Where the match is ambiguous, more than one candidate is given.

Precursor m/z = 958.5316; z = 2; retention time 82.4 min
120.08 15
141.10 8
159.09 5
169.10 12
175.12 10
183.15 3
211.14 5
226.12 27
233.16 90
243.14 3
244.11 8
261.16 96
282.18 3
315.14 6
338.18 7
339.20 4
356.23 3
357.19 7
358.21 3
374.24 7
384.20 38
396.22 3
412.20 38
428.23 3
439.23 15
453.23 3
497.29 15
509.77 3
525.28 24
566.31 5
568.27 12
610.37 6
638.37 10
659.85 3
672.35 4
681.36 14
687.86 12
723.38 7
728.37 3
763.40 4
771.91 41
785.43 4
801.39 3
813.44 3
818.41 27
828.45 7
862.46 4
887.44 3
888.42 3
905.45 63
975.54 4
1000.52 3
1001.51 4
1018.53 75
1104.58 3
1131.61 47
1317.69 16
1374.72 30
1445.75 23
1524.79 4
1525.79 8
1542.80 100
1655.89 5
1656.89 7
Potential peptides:
- FLLPAGWILSHLETYR | high, 99%
PTMs: none
Explained intensity: 91%
Protein match: Cytochrome c oxidase subunit 8A, mitochondrial (COX8A, P10176)
Observed mass: 1915.049 Da
Stretches of unproven order: F1-L2
Peak assignments:
120.08 15 Imm-F
141.10 8 internal-PA-CO
159.09 5 Imm-W
169.10 12 internal-PA
175.12 10 y1
183.15 3 internal-LP-CO
211.14 5 internal-LP
226.12 27 internal-PAG
233.16 90 a2
243.14 3 unassigned
244.11 8 internal-GW
261.16 96 b2
282.18 3 internal-LPA
315.14 6 internal-AGW
338.18 7 y2
339.20 4 internal-LPAG
356.23 3 b3-H2O
357.19 7 internal-GWI
358.21 3 unassigned
374.24 7 b3
384.20 38 unassigned
396.22 3 unassigned
412.20 38 internal-PAGW
428.23 3 internal-AGWI
439.23 15 y3
453.23 3 unassigned
497.29 15 unassigned
509.77 3 y8++
525.28 24 internal-PAGWI
566.31 5 y9++
568.27 12 y4
610.37 6 unassigned
638.37 10 internal-PAGWIL
659.85 3 unassigned
672.35 4 unassigned
681.36 14 y5
687.86 12 y11++
723.38 7 y12++
728.37 3 unassigned
763.40 4 unassigned
771.91 41 y13++
785.43 4 b7
801.39 3 y6-NH3
813.44 3 unassigned
818.41 27 y6
828.45 7 y14++
862.46 4 b15-H2O++
887.44 3 y7-H2O
888.42 3 y7-NH3
905.45 63 y7
975.54 4 unassigned
1000.52 3 y8-H2O
1001.51 4 y8-NH3
1018.53 75 y8
1104.58 3 unassigned
1131.61 47 y9
1317.69 16 y10
1374.72 30 y11
1445.75 23 y12
1524.79 4 y13-H2O
1525.79 8 y13-NH3
1542.80 100 y13
1655.89 5 y14
1656.89 7 y14 M+1

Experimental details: The material is from Homo sapiens. Experimental condition: clinical group: histologically normal; time: fetal; material: liver; extract: basic reversed-phase peptide fractionation; method: basic reversed-phase fractionation, LTQ Orbitrap Elite; fraction: 06. For these spectra the fragmentation method was HCD.